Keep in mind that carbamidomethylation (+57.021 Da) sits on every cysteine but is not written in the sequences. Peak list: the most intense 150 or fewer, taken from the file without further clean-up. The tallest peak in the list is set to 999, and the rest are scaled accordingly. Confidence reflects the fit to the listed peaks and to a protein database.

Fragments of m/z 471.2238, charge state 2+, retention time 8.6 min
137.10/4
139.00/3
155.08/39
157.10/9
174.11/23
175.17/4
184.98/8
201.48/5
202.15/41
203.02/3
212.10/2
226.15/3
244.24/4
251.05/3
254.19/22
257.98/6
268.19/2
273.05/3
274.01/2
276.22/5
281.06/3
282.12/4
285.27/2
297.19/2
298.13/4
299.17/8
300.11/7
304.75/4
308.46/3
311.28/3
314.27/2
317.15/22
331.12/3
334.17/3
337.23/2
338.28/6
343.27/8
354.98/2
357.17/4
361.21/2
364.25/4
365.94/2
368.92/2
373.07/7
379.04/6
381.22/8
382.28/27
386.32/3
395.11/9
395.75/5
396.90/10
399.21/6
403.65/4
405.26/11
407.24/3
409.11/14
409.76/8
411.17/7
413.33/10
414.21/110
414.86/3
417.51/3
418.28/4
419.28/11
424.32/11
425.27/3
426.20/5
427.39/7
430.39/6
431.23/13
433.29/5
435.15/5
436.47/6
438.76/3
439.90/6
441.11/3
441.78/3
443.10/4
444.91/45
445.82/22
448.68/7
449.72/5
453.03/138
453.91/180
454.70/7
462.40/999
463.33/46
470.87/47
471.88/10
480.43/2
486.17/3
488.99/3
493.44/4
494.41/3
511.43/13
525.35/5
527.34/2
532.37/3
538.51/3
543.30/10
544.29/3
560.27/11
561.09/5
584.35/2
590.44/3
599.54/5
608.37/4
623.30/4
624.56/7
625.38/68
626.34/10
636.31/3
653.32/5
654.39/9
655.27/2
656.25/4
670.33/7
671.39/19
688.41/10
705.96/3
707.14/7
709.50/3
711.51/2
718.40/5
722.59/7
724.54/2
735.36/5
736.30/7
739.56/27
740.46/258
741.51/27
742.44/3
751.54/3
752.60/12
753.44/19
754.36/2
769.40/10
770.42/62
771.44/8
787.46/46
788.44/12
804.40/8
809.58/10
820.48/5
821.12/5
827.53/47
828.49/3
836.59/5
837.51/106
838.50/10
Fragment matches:
mz,ion
155.08,y1
254.19,y2
382.28,y3
625.38,y5
740.46,y6
827.53,y7
202.15,b2
317.15,b3
787.46,b7
770.42,b7-NH3
174.11,a2
414.21,y7 2+ or b4-NH3
462.40,parent-H2O 2+
626.34,y5 iso1
741.51,y6 iso1
771.44,b7-NH3 iso1
788.44,b7 iso1
828.49,y7 iso1
Interpretation: NSDNEQVK[+8.0142]
Match confidence: 99%
Modified residues: a heavy SILAC label on K8 | Calculated mass: 940.4341 Da | Precursor mass error: -1.2 ppm | Intensity explained: 59% | Protein: Uncharacterized protein (NWMN_1526, A0A0H3KGW2) | Residues: 16-23 | Observed mass: 940.433 Da | Stretches of unproven order: N4-E5

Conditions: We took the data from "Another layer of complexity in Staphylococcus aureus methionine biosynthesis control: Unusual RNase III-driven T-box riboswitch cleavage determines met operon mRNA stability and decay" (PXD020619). Source species: Staphylococcus aureus subsp. aureus str. Newman. The protein sample was treated with trypsin for digestion. The fragmentation method was CID. The fragment scans are low resolution (about ±0.5 m/z).